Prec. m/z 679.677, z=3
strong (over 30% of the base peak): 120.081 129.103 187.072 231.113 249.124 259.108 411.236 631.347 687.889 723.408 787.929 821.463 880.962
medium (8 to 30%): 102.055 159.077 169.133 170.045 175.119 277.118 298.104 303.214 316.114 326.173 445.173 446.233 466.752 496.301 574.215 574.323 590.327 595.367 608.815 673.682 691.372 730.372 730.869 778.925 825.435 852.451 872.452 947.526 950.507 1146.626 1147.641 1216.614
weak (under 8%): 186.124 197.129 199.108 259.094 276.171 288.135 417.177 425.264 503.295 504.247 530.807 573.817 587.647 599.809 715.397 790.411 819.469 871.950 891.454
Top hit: EFGEEALNSLQKTSAEKR 90%
Mods: none
Explained intensity: 68%
Source protein: ADP-ribose pyrophosphatase, mitochondrial (NUDT9, Q9BW91)
Organism: Homo sapiens
Observed mass: 2036.009 Da
What each peak is: [(175.12, "y1 +R"), (303.21, "y2 +K"), (503.30, "y4 +AE"), (590.33, "y5 +S"), (691.37, "y6 +T"), (819.47, "y7 +K"), (947.53, "y8 +Q"), (530.81, "y9²⁺ +L"), (1147.64, "y10 +S"), (574.32, "y10²⁺"), (631.35, "y11²⁺ +N"), (687.89, "y12²⁺ +L"), (723.41, "y13²⁺ +A"), (787.93, "y14²⁺ +E"), (852.45, "y15²⁺ +E"), (880.96, "y16²⁺ +G"), (587.65, "y16³⁺"), (277.12, "b2 +EF"), (778.93, "y14-H2O²⁺"), (871.95, "y16-H2O²⁺"), (872.45, "y16-NH3²⁺"), (259.11, "b2-H2O"), (445.17, "b4-H2O"), (574.22, "b5-H2O"), (102.06, "a1"), (249.12, "a2"), (673.68, "p-H2O³⁺"), (159.08, "internal SA"), (187.07, "internal GE"), (259.09, "internal EE"), (298.10, "internal GEE-H2O"), (316.11, "internal GEE"), (120.08, "imm(F)")]

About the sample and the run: Organism of origin: Homo sapiens. Sample details: strain: K562; material: cytoplasmic fraction; extract: total protein; method: nanoLC-MS/MS Q Exactive Plus, data-dependent. Proteolysis was carried out with trypsin. Method used for fragmentation: HCD.